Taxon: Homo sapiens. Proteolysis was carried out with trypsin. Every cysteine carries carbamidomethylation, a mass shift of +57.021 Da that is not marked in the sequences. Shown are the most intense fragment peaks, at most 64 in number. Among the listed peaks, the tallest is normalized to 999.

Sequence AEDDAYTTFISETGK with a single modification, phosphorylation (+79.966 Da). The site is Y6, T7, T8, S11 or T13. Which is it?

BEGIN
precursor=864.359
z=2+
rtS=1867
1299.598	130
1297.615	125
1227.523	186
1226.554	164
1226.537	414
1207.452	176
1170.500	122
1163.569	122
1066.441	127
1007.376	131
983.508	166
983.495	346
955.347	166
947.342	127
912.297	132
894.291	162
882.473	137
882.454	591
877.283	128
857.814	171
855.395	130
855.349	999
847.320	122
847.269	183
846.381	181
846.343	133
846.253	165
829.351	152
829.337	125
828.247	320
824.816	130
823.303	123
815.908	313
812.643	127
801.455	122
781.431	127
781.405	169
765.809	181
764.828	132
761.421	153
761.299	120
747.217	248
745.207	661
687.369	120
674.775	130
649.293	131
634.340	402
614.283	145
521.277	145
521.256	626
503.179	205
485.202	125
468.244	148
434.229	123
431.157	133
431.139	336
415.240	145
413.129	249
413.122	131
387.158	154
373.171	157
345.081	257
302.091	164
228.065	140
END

Evidence: b6 at 745.207 and y9 at 983.508. Fits Y6. Does not fit T7. The observation of b6 at 745.207, y8 at 882.454 and y9 at 983.508 is consistent with Y6 and inconsistent with T8. The modification must be on Y6, not on S11, to fit y5 at 521.256, b6 at 745.207 and y8 at 882.454. The modification is on Y6: AEDDAY[+79.9663]TTFISETGK.

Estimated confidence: near certain
Fragment ions: 434.229 is y4, 521.256 is y5, 634.340 is y6, 781.405 is y7, 882.454 is y8, 983.508 is y9, 1226.537 is y10, 649.293 is y11++, 431.139 is b4, 745.207 is b6, 846.253 is b7, 1207.452 is b10, 413.129 is b4-H2O, 828.247 is b7-H2O, 855.349 is parent-H2O++, 345.081 is int(Y[+79.9663]T)